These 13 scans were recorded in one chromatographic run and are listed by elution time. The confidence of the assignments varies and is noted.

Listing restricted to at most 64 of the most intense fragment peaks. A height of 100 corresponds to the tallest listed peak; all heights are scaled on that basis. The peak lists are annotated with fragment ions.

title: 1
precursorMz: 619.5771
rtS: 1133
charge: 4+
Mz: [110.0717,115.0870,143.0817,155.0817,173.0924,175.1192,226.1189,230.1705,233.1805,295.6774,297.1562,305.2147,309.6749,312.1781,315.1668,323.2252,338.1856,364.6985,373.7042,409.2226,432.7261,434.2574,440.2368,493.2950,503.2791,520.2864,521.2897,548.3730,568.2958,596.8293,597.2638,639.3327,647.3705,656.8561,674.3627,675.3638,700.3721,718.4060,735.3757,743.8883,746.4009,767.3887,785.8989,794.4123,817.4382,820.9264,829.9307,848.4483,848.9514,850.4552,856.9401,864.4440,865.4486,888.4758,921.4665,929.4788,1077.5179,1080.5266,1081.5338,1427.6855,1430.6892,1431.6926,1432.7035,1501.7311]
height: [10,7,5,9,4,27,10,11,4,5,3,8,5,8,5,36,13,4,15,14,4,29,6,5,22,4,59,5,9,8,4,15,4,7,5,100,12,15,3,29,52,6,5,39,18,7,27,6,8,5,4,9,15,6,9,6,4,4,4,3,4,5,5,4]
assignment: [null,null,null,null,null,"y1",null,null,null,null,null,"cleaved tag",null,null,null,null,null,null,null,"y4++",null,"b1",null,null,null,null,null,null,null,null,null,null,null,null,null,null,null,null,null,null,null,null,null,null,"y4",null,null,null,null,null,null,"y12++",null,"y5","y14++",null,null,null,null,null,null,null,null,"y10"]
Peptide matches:
1. (tmtpro)-EEAGGLLQC(cam)PEVAK(tmtpro)ADR plus an aluminium ion in place of three protons (+23.958 Da), site not determined, probability 35%

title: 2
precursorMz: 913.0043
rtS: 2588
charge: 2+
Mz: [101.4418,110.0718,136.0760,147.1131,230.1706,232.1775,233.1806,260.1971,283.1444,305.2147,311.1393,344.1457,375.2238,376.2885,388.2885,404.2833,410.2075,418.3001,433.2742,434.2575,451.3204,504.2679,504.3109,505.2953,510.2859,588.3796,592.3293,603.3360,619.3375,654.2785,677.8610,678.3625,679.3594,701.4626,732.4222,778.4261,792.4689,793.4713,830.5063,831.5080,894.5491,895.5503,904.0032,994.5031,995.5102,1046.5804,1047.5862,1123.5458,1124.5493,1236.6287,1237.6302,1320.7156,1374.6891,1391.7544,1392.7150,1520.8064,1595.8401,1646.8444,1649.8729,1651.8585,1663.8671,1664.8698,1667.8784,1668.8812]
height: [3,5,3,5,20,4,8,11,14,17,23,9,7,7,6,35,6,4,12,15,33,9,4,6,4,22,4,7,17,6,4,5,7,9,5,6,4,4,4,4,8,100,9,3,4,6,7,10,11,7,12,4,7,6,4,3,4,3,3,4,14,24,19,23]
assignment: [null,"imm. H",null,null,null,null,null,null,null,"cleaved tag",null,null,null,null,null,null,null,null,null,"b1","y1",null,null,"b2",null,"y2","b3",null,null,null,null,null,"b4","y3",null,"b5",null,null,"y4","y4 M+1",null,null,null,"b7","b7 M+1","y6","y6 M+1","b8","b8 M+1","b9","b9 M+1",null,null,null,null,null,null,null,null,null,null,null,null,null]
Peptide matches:
1. (tmtpro)-EASSVSEELHK(tmtpro) selected as M+1, probability 99%
Elemental formula: C66[13C]14H132N16[15N]4O27
Calculated monoisotopic mass: 1822.9922 Da
Protein: Alpha-ketoglutarate-dependent dioxygenase FTO (FTO, Q9C0B1)
Order taken from the database: S6-E7

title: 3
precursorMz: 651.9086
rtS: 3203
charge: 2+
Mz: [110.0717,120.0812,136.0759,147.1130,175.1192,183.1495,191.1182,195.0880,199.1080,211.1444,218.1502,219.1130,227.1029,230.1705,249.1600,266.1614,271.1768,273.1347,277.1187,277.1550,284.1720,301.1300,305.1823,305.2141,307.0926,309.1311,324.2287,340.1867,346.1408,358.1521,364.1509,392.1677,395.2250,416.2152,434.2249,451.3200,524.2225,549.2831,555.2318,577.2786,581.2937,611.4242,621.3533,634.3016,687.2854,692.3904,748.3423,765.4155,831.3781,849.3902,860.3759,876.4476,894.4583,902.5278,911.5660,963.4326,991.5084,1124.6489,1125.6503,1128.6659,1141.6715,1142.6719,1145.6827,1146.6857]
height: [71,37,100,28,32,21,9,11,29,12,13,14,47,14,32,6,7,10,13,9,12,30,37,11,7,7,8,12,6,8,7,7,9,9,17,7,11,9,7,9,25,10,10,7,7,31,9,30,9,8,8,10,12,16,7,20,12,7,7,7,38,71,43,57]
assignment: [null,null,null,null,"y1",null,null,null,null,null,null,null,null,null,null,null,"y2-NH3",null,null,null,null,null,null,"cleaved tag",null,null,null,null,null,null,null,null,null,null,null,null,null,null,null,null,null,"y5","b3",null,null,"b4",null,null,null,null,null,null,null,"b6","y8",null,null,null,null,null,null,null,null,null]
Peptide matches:
1. (tmtpro)-STQAPLIIR, probability 75%

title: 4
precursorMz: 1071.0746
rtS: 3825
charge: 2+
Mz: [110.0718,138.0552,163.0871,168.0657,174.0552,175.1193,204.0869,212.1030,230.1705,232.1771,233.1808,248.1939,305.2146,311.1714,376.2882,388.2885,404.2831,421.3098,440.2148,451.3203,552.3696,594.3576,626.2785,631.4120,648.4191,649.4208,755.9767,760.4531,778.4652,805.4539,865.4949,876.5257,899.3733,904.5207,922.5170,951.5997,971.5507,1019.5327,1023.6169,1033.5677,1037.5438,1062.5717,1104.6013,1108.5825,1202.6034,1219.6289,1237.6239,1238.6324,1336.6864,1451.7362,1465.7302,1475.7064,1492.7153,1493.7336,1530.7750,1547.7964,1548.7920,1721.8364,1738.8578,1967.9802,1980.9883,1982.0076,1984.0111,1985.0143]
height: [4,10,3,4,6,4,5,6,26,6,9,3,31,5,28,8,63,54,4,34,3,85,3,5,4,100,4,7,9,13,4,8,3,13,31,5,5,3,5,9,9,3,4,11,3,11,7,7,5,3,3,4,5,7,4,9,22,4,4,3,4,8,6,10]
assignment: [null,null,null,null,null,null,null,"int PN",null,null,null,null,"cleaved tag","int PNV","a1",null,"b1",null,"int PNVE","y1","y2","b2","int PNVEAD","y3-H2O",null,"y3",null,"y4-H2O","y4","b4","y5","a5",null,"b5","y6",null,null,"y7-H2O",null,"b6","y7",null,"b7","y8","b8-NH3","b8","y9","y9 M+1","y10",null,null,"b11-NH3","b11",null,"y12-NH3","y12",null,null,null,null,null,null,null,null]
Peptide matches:
1. (tmtpro)-VW(kyn)PNVEADGSEPTK(tmtpro), probability 90%
Elemental formula: C82[13C]14H151N19[15N]4O31
Calculated monoisotopic mass: 2140.1297 Da
Protein: Phosphatidylinositol 3-kinase catalytic subunit type 3 (PIK3C3, Q8NEB9)
Order taken from the database: P3-N4

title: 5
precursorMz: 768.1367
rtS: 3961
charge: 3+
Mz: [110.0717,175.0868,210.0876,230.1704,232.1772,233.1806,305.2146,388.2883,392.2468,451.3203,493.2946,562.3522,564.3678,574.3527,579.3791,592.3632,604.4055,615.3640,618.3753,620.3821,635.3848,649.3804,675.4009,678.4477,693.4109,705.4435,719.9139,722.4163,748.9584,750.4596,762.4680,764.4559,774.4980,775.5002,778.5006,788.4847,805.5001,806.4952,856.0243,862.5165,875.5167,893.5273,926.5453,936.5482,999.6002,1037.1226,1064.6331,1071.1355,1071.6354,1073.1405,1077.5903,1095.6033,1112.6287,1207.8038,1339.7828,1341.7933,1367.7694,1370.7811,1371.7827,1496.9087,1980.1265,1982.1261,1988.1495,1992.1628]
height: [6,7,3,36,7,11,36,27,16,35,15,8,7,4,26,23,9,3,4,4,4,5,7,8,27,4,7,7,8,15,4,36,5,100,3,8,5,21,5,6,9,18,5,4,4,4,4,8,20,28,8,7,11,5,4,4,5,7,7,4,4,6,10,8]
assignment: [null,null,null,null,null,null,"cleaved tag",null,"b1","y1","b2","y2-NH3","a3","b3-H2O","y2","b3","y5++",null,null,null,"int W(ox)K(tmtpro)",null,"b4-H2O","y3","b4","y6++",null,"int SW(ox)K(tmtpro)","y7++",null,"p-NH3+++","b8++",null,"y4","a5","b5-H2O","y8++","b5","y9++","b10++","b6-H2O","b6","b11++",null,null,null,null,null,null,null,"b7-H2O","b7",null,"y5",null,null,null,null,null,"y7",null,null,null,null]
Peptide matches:
1. (tmtpro)-STVTLSW(ox)K(tmtpro)PVQK(tmtpro), probability 90%
Elemental formula: C87[13C]21H179N19[15N]6O28
Calculated monoisotopic mass: 2301.3878 Da
Protein: Apoptosis inhibitor 5 (API5, Q9BZZ5)
Order taken from the database: none

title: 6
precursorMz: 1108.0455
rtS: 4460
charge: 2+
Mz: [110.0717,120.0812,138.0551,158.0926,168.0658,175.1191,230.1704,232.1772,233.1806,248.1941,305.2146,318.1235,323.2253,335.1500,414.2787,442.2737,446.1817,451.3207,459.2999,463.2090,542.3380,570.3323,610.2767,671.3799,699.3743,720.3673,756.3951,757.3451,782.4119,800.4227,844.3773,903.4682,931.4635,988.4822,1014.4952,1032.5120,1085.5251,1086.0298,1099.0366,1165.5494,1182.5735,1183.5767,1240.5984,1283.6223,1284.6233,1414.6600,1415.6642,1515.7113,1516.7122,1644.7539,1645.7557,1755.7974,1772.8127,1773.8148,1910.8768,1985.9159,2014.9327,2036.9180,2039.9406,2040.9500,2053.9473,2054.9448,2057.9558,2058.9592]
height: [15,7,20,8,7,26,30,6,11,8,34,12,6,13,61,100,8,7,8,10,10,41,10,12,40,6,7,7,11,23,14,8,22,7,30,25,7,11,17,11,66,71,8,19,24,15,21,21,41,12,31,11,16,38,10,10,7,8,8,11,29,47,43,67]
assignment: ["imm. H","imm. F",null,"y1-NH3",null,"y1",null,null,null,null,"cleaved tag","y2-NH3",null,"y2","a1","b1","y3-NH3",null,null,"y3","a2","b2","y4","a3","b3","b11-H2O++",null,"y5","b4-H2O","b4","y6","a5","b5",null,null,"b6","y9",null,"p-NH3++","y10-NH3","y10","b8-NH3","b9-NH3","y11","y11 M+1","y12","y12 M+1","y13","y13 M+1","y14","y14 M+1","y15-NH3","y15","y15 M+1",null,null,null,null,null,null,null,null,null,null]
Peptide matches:
1. (tmtpro)-HQETMTPAGLSFFQC(cam)R selected as M+1, probability 99%
Elemental formula: C90[13C]7H149N25[15N]2O28S2
Calculated monoisotopic mass: 2213.0682 Da
Protein: Large ribosomal subunit protein mL38 (MRPL38, Q96DV4)
Order taken from the database: A8-L10

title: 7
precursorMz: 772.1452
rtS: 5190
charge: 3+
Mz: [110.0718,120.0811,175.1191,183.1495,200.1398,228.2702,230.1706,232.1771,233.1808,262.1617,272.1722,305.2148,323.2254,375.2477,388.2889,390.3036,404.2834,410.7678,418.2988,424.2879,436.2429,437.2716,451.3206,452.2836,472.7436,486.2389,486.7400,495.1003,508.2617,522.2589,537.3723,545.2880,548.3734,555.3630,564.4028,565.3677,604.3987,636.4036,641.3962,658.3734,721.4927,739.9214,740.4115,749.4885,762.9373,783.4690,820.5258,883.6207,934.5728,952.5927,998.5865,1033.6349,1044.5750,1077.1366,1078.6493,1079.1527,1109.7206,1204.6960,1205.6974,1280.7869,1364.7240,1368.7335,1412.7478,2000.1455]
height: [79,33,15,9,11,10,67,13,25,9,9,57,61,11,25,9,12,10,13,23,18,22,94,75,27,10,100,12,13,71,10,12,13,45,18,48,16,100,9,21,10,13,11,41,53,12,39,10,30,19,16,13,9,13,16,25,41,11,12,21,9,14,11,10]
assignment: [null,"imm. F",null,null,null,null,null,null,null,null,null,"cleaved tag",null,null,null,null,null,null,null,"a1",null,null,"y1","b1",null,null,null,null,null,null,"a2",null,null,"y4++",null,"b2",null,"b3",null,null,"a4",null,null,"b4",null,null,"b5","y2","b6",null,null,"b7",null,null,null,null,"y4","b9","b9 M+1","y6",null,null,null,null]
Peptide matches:
1. (tmtpro)-FIALANVGNPEK(tmtpro)K(tmtpro) selected as M+1, probability 98%
Elemental formula: C88[13C]21H180N20[15N]6O27
Calculated monoisotopic mass: 2312.4038 Da
Protein: CWF19-like protein 1 (CWF19L1, Q69YN2)
Order taken from the database: G8-N9, P10-E11

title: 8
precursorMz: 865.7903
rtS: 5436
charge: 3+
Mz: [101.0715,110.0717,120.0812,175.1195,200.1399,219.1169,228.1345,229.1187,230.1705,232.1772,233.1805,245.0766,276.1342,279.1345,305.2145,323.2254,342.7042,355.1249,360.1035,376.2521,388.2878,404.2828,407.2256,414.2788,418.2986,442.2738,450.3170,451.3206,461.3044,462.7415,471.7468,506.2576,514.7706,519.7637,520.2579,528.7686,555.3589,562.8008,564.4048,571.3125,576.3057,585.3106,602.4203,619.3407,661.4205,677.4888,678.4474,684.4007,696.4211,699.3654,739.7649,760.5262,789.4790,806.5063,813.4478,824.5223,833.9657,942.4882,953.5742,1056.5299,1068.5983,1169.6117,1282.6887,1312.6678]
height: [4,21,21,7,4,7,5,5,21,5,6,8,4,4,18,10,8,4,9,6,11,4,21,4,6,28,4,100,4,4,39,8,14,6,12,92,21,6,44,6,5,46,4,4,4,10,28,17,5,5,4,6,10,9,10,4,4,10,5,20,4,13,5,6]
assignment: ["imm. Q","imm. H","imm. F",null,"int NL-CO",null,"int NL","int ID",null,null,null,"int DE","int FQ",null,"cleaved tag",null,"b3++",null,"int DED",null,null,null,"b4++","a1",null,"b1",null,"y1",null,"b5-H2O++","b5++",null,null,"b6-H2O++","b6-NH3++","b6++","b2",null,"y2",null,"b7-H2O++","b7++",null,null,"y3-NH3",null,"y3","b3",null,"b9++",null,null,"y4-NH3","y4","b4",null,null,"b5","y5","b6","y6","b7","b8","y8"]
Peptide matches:
1. (tmtpro)-HIEEENLIDEDFQNLK(tmtpro) selected as M+1, probability 99%
Elemental formula: C102[13C]14H182N24[15N]4O38
Calculated monoisotopic mass: 2593.3521 Da
Protein: Mucin-13 (MUC13, Q9H3R2)
Order taken from the database: none

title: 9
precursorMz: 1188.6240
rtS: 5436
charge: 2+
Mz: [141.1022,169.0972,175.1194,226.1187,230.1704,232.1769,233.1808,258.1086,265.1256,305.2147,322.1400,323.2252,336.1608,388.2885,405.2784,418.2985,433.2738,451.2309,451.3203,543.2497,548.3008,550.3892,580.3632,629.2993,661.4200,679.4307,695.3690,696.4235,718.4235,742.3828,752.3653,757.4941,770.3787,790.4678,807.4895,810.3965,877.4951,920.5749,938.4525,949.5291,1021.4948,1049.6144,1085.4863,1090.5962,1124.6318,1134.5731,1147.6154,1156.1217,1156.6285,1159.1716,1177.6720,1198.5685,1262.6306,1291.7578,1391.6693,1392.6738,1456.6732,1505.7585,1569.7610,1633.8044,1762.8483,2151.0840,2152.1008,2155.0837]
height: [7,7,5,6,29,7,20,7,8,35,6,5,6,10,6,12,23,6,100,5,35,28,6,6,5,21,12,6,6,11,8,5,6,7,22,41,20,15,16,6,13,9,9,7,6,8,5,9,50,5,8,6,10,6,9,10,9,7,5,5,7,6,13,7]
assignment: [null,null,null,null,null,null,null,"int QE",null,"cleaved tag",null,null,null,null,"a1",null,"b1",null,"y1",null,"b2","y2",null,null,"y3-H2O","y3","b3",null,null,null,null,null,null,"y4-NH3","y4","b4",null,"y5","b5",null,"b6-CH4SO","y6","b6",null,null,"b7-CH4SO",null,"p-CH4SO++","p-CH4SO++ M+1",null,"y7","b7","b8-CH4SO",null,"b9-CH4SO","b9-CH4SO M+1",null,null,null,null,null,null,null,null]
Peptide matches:
1. (tmtpro)-QDFDQM(ox)LQEIQEVK(tmtpro) selected as M+1, probability 80%
2. (tmtpro)-QDFDQM(ox)LQ(deam)EIQEVK(tmtpro), probability 20%
The 1 Da shift has two readings: isotope or deamidation.
Protein: Proton-coupled zinc antiporter SLC30A9, mitochondrial (SLC30A9, Q6PML9)

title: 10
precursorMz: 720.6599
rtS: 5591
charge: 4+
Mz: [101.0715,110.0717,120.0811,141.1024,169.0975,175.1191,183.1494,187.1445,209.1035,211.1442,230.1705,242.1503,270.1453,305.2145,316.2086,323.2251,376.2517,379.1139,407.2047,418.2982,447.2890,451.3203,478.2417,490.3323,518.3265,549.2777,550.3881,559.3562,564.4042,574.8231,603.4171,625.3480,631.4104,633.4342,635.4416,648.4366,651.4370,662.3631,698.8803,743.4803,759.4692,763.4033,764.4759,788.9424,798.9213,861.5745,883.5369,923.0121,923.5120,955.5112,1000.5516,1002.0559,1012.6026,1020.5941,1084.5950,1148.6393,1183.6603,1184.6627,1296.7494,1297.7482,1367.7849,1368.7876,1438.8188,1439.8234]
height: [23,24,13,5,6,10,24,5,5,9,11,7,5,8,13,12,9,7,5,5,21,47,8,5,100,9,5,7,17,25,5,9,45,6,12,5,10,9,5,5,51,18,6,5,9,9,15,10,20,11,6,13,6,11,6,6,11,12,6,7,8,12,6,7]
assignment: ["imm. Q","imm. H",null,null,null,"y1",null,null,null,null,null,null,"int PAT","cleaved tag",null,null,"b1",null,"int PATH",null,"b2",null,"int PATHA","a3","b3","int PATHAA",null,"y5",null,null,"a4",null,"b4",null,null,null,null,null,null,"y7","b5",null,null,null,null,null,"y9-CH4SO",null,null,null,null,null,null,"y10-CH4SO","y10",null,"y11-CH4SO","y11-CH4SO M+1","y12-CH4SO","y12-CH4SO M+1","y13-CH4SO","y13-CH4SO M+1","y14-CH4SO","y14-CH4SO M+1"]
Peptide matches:
1. (tmtpro)-AAALQPLPATHAALYHGM(ox)ALALLSR selected as M+2, probability 90%
Elemental formula: C124[13C]7H214N34[15N]2O34S
Calculated monoisotopic mass: 2876.6019 Da
Protein: RNA polymerase II-associated protein 1 (RPAP1, Q9BWH6)
Order taken from the database: P6-Y15, H16-M18, A19-L20, A21-S24

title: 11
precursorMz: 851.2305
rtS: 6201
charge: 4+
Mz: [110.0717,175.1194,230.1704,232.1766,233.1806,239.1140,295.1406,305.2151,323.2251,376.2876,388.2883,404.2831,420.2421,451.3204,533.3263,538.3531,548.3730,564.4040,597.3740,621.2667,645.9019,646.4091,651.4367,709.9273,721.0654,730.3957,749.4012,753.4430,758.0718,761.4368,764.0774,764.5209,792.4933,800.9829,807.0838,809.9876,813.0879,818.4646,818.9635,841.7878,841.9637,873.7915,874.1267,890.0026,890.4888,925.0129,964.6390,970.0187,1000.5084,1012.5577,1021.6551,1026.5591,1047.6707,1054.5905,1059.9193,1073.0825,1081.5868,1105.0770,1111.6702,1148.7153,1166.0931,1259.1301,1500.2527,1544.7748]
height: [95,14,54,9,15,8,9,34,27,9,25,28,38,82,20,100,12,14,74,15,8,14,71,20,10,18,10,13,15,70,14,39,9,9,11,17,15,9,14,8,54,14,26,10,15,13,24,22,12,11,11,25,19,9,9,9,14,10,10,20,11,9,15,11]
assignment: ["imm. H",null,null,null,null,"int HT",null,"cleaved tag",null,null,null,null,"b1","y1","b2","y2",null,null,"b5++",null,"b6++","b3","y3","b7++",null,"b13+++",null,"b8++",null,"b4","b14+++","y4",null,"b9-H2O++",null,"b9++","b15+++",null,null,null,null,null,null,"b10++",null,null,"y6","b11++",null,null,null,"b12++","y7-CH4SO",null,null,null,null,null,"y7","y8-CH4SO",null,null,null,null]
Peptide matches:
1. (tmtpro)-DILDK(tmtpro)PQSIC(cam)C(cam)LHTM(ox)LSLLSK(tmtpro) selected as M+1, probability 99%
Elemental formula: C130[13C]21H257N31[15N]6O43S3
Calculated monoisotopic mass: 3399.8750 Da
Protein: Rab3 GTPase-activating protein non-catalytic subunit (RAB3GAP2, Q9H2M9)
Order taken from the database: L16-S17

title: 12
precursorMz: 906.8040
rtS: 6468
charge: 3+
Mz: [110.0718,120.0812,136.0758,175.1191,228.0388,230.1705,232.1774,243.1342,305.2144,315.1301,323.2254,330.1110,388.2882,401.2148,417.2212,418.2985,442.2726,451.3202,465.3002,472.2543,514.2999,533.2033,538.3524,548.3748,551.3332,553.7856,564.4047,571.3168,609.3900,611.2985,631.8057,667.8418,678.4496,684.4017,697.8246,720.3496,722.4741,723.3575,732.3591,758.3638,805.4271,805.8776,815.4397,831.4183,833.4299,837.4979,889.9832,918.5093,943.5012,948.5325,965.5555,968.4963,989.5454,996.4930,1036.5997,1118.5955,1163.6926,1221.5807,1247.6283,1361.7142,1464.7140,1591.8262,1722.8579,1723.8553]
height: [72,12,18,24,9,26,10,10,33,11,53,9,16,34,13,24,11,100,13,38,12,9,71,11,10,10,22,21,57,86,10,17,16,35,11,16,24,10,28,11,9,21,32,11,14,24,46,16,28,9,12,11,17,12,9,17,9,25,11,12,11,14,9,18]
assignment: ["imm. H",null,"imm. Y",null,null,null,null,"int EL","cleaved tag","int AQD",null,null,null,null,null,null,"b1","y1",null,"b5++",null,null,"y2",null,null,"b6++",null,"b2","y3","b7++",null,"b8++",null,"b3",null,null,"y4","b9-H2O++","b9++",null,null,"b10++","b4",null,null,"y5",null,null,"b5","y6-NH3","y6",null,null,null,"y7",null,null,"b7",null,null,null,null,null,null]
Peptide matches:
1. (tmtpro)-HELMQYDLEM(ox)AAQDLASK(tmtpro) selected as M+1, probability 99%
Elemental formula: C105[13C]14H191N25[15N]4O38S2
Calculated monoisotopic mass: 2716.3697 Da
Protein: Sorting nexin-4 (SNX4, O95219)
Order taken from the database: none

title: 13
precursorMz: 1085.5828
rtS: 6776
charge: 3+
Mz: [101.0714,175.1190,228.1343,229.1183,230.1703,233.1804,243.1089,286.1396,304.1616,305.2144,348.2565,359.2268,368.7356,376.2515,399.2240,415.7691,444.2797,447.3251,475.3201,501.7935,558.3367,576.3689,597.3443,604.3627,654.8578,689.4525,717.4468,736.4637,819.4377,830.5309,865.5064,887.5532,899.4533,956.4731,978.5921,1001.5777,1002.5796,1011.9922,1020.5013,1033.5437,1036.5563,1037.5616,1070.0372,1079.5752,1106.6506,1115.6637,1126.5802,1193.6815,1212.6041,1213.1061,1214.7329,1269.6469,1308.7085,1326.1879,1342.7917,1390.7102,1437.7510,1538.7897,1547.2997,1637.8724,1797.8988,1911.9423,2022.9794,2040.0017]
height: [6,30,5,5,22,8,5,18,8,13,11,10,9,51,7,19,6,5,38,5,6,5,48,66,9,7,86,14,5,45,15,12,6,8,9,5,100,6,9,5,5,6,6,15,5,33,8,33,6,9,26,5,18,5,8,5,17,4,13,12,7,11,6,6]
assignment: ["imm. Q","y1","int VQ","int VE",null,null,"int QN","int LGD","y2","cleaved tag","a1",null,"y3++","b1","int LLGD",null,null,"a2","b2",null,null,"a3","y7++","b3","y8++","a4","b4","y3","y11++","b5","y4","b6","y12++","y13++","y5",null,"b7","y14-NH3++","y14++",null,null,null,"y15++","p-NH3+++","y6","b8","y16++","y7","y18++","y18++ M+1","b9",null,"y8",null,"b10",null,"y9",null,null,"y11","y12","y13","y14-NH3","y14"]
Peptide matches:
1. (tmtpro)-AVELLGDIVQNC(cam)SLEDSQIEK(tmtpro)ER selected as M+1, probability 99%
Elemental formula: C126[13C]14H235N33[15N]4O48S
Calculated monoisotopic mass: 3252.7157 Da
Protein: Cytochrome b-c1 complex subunit 1, mitochondrial (UQCRC1, P31930)
Order taken from the database: S13-L14

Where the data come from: Sample conditions: organism: Homo sapiens; influenza A virus; strain: A549; material: cells; fraction: F13. Peptides were produced with trypsin as the protease. These are HCD spectra.